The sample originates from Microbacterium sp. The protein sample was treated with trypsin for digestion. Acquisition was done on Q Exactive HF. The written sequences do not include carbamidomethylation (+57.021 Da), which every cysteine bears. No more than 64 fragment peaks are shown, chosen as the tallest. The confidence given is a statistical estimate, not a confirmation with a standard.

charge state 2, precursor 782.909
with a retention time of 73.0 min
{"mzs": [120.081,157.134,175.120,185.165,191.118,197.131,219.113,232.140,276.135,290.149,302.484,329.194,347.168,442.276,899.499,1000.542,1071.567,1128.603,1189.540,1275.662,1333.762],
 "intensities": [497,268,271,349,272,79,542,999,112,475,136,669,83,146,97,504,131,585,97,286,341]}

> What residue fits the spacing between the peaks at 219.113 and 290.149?
They sit 71.036 apart, and that matches alanine (A) (residue mass 71.037).

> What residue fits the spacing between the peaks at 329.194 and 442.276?
That is a gap of 113.082, so it matches leucine or isoleucine (L/I) (residue mass 113.084).

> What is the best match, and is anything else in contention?
FAAFGATDSGVVLPGR
Confidence in the match: 0.99

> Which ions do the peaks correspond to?
y1 = 175.120, y2 = 232.140, y3 = 329.194, y4 = 442.276, y9 = 899.499, y10 = 1000.542, y11 = 1071.567, y12 = 1128.603, y13 = 1275.662, b2 = 219.113, b3 = 290.149, a2 = 191.118, internal AFG = 276.135, F immonium = 120.081

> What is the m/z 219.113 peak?
What appears at m/z 219.113 is b2, namely the first 2 residues (FA), charge 1+.

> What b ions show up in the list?
b2 and b3.